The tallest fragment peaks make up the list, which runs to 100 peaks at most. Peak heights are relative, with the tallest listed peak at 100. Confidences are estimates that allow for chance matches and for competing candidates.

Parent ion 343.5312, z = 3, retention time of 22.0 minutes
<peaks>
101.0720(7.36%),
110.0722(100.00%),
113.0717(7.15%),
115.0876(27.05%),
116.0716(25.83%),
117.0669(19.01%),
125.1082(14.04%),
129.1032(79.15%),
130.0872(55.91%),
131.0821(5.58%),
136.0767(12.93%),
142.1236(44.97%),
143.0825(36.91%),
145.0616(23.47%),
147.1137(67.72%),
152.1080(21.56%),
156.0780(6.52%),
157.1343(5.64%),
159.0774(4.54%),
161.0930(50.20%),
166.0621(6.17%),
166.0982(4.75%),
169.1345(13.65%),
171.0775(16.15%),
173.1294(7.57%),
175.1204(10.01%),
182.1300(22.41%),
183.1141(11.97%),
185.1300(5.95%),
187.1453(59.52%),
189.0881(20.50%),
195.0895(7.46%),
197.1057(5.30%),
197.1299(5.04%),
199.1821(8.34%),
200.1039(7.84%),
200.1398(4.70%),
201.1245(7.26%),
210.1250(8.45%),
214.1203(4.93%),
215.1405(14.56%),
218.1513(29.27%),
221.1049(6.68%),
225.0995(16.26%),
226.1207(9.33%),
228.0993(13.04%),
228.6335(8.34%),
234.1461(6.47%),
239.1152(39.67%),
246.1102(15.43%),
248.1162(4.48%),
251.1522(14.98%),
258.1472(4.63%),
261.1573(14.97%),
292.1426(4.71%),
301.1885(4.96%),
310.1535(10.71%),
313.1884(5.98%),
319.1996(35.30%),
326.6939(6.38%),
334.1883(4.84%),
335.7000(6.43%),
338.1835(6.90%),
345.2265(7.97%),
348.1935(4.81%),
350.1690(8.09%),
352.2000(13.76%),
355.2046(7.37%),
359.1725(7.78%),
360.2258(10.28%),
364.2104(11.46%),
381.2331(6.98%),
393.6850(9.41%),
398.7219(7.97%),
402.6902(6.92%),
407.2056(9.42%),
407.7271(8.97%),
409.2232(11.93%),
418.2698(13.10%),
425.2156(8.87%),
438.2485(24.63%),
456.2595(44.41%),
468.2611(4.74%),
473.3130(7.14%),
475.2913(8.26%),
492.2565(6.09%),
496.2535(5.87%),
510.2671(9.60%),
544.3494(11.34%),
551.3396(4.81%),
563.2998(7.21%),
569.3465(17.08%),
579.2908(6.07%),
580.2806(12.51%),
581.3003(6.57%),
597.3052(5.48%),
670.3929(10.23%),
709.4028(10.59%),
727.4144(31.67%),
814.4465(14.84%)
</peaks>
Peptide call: LTSGTIHTAK
ID confidence: firm
Molecular formula: C44H77N13O15
Explained intensity: 49%
Neutral mass: 1027.572 Da
Stretches of unproven order: L1-T2
Identified fragments: imm. H (110.0722) | y1-H2O (129.1032) | y1 (147.1137) | a2 (187.1453) | y1-NH3 (130.0872) | y4 (456.2595) | y3 (319.1996) | y7 (727.4144) | y2 (218.1513) | y4-H2O (438.2485) | y5 (569.3465) | TSG internal (246.1102) | y8 (814.4465) | b2 (215.1405) | TIH internal (352.2000) | TSG-H2O internal (228.0993) | GTIH internal (409.2232) | y7++ (364.2104) | HTA internal (310.1535) | y7-H2O (709.4028) | y6 (670.3929) | y8++ (407.7271) | y4++ (228.6335) | y8-H2O++ (398.7219) | y7-H2O++ (355.2046) | y2-NH3 (201.1245) | y6++ (335.7000) | y6-H2O++ (326.6939) | b2-H2O (197.1299) | y3-H2O (301.1885) | TIH-H2O internal (334.1883) | HTA-H2O internal (292.1426) | y2-H2O (200.1398)

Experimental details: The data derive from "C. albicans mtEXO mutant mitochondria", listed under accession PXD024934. Material from Candida albicans was analysed. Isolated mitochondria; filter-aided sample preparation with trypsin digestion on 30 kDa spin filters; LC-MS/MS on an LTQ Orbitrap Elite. The sample: material: isolated mitochondria; extract: FASP trypsin digest. enzyme=trypsin. Setup: LTQ Orbitrap Elite, HCD.